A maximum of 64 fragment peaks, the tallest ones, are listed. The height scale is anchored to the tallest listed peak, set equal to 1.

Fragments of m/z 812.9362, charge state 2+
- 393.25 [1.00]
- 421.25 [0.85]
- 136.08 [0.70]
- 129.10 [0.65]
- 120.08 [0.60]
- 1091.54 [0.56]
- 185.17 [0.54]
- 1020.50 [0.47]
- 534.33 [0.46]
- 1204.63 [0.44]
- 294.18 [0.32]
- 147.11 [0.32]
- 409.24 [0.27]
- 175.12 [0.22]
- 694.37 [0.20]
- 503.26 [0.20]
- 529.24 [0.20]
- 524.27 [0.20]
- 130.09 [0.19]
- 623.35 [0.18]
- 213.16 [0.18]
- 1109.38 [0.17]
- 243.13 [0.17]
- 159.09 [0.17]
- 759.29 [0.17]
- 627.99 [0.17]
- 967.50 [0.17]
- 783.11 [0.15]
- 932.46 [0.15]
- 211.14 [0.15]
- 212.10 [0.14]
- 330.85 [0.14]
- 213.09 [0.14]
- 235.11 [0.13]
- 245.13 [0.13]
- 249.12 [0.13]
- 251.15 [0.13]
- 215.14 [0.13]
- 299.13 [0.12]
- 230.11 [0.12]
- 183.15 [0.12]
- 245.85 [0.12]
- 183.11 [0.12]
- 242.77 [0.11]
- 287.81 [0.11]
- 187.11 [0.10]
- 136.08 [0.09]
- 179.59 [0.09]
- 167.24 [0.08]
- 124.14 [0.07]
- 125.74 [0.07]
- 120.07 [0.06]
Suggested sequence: [-17.0265]-QPLVIAYYAVDYVK
Probability correct: 0.99
Modified residues: cyclisation to pyroglutamate on the N-terminus | Share of listed intensity explained: 52% | Cleavages seen: 7 of 13 | Neutral mass: 1623.858 Da
Annotation: [(129.10, "y1-H2O"), (130.09, "y1-NH3"), (136.08, "Imm-Y"), (147.11, "y1"), (294.18, "a3"), (393.25, "a4"), (409.24, "y3"), (421.25, "b4"), (524.27, "y4"), (534.33, "b5"), (694.37, "y6"), (1020.50, "y8"), (1091.54, "y9"), (1204.63, "y10")]

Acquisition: The sample originates from Diaphorina citri. Digestion protease: trypsin. The instrument used was Q Exactive.